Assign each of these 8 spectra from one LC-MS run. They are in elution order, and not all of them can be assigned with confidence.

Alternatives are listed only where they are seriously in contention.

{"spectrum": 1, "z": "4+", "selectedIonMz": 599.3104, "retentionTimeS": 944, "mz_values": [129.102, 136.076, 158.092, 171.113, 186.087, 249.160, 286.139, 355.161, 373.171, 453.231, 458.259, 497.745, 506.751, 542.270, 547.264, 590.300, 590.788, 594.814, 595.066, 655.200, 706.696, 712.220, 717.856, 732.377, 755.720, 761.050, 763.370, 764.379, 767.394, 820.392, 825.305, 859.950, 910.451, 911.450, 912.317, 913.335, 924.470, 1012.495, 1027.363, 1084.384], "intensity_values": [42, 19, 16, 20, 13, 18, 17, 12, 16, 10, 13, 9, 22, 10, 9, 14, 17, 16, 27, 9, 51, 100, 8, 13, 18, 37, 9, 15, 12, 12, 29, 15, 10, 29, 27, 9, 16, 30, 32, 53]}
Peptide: IYGNVEGKVTSDRCELKQQAR, fairly high, 90%
Mass error: +0.1 ppm | Bond coverage: 6 of 20
Explained peaks:
immonium Y	136.076
y1-NH3+	158.092
a2+	249.160
int(VEG)	286.139
parent-H2O++++	594.814
parent-H2O++++ isotope	595.066
y19+++	706.696
y12++	717.856
y20+++	761.050
y13++	767.394
y15++	859.950
y16++	924.470

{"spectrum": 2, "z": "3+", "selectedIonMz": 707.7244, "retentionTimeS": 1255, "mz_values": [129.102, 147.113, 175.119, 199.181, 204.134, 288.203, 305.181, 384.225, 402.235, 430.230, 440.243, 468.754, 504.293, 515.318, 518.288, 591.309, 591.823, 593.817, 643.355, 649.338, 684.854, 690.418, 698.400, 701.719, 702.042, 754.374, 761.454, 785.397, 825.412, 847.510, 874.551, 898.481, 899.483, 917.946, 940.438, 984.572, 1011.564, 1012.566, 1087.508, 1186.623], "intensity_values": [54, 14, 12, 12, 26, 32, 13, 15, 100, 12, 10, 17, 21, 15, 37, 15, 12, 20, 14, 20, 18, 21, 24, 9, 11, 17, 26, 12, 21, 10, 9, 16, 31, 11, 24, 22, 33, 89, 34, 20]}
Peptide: LLDEREKESFLAGSGTLKK, low, 60%; alternatively other, low, 40%
Explained peaks:
y1-H2O+	129.102
y1+	147.113
a2+	199.181
y7+	690.418
parent-H2O+++	701.719
parent-NH3+++	702.042
y8+	761.454
y9+	874.551
Probable co-eluting peptide: KVSDHFAIIPTGK/2 at m/z 706.90, with y2+ 204.134, y3+ 305.181, y4+ 402.235, b4+ 430.230, y5+ 515.318, b7+ 785.397, b8+ 898.481, b9+ 1011.564

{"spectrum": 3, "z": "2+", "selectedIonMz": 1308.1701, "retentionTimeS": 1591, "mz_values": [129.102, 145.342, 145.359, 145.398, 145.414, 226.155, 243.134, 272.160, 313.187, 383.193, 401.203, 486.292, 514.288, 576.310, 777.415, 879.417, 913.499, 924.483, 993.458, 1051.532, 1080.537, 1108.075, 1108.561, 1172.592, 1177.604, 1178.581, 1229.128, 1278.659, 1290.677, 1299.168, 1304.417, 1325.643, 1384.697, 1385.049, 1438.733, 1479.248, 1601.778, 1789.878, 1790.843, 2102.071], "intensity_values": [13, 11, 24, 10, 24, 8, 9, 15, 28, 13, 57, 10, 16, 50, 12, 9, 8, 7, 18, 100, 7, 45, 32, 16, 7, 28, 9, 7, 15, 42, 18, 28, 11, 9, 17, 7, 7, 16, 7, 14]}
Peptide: SAIELPSKSTYIFGKNSTDSNISR, high, 99%
Mass error: +0.7 ppm | Bond coverage: 13 of 23
Explained peaks:
int(IE)	243.134
b3+	272.160
int(PSK)	313.187
b4-H2O+	383.193
b4+	401.203
a5+	486.292
b5+	514.288
y5+	576.310
y8+	879.417
b9+	913.499
y9+	993.458
y19++	1051.532
y20++	1108.075
y21++	1172.592
b11+	1177.604
y11+	1178.581
y22++	1229.128
b12+	1290.677
parent-H2O++	1299.168
y12+	1325.643
y13+	1438.733
y14+	1601.778
y16+	1789.878
y19+	2102.071

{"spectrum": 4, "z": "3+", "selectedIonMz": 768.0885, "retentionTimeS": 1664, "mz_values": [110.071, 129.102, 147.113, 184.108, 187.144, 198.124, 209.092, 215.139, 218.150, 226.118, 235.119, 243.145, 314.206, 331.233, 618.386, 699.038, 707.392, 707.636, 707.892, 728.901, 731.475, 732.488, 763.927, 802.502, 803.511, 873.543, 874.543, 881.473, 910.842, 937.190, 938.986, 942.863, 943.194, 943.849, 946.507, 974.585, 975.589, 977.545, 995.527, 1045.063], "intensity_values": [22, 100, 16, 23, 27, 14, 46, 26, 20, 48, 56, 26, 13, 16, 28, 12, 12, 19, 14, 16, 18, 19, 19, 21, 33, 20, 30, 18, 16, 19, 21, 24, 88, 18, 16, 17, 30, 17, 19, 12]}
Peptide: TIVIDFSAPNVAKPMHVGHIR, low, 60%; alternatively other, low, 40%
Explained peaks:
immonium H	110.071
a2+	187.144
b2+	215.139
b3+	314.206
y14++	763.927
y8+	946.507
Probable co-eluting peptide: NKPHVNVGTIGHVDHGKTSLTAAITSVLAK/4 at m/z 767.18, with y1+ 147.113, y2+ 218.150, b2+ 243.145, y3+ 331.233, y6+ 618.386, y8+ 802.502, y9+ 873.543, y10+ 974.585

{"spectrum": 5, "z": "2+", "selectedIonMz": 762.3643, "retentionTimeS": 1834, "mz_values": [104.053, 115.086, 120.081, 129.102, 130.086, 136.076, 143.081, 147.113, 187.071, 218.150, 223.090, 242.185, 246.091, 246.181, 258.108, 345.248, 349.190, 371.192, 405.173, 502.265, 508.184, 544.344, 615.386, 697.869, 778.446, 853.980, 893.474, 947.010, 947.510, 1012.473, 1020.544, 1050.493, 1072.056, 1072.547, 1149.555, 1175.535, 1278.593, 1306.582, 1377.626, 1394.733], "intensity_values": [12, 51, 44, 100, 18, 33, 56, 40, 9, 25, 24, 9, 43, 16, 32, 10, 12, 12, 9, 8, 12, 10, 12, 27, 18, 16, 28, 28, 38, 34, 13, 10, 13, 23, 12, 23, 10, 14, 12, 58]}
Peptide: TFRDYVTEYMAK, fairly high, 90%
Mass error: +0.9 ppm | Bond coverage: 4 of 11
Explained peaks:
immonium M	104.053
immonium F	120.081
y1-H2O+	129.102
y1-NH3+	130.086
immonium Y	136.076
y1+	147.113
y2+	218.150
y3+	349.190
b8+	1012.473
b9+	1175.535
b10+	1306.582
Probable co-eluting peptide: AACFGEALKPEFKDYAAQVVK/3 at m/z 762.39, with b2+ 143.081, b3+ 246.091, y2+ 246.181, y3+ 345.248, y5+ 544.344, y6+ 615.386, y7+ 778.446, y8+ 893.474, y12+ 1394.733

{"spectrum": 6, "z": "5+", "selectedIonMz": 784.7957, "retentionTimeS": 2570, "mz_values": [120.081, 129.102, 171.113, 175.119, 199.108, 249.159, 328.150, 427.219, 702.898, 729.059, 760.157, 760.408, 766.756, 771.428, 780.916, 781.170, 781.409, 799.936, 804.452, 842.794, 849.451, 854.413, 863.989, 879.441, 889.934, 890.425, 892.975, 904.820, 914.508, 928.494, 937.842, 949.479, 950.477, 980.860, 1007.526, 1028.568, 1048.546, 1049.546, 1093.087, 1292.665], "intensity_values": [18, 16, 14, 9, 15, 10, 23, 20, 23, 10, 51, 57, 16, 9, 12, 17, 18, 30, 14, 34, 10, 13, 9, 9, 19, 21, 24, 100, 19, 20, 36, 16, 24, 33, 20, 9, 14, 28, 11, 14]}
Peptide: FCLPNSHVMIHQVSGGAQGTASDVERTIGFMFNLKK, low, 60%; alternatively other, low, 40%
Explained peaks:
immonium F	120.081
y1-H2O+	129.102
y14++	849.451
b16++	854.413
b17++	889.934
y15++	892.975
y16++	928.494
y18++	1007.526

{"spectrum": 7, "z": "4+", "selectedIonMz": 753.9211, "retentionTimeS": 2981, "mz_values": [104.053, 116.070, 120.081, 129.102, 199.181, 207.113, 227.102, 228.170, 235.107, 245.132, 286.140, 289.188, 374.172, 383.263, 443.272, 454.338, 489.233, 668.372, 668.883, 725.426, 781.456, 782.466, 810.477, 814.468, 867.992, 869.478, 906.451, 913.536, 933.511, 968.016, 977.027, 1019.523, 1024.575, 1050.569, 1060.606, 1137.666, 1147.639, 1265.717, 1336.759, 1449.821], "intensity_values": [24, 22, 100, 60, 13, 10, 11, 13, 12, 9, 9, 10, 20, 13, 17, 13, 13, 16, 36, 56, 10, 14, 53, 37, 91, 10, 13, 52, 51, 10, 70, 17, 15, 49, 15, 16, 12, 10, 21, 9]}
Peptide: VKLISTDGVFSMDGIIAQLDKIHELAAK, high, 99%
Mass error: +6.2 ppm | Bond coverage: 16 of 27
Explained peaks:
immonium M	104.053
immonium F	120.081
y1-H2O+	129.102
int(FS-CO)	207.113
b2+	228.170
int(FS)	235.107
int(DGI)	286.140
y3+	289.188
b4+	454.338
y6+	668.372
y12++	668.883
y13++	725.426
y7+	781.456
y15++	810.477
b8+	814.468
y16++	867.992
b9+	913.536
y17++	933.511
y18-H2O++	968.016
y18++	977.027
y9+	1024.575
y19++	1050.569
b10+	1060.606
y10+	1137.666
b11+	1147.639
y11+	1265.717
y12+	1336.759

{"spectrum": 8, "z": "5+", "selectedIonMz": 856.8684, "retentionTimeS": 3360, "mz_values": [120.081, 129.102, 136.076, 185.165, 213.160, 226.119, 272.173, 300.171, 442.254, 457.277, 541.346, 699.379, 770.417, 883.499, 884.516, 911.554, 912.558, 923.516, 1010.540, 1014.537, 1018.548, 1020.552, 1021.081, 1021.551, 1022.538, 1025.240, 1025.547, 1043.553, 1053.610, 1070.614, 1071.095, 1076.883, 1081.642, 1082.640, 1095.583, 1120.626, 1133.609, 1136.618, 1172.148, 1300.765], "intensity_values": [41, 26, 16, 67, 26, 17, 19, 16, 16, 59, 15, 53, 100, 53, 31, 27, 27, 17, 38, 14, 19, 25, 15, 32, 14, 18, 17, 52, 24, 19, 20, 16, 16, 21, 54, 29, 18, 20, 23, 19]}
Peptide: LVDNGDFLEVHKDFAKNVVVGFGRICGVVVGIIANQPNVK, fairly high, 90%
Mass error: +2.7 ppm | Bond coverage: 12 of 39
Explained peaks:
immonium F	120.081
y1-H2O+	129.102
a2+	185.165
b2+	213.160
int(QP)	226.119
y8++	442.254
y4+	457.277
y6+	699.379
y7+	770.417
y8+	883.499
y26+++	884.516
b28+++	1010.540
y20++	1021.081
b29+++	1043.553
y10+	1053.610
y21++	1070.614
b31+++	1095.583

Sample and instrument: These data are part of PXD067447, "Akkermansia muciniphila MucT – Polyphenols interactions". Origin (species): Akkermansia muciniphila ATCC BAA-835. The proteins had been digested by trypsin. Fragmentation: HCD; instrument: Orbitrap Exploris 480.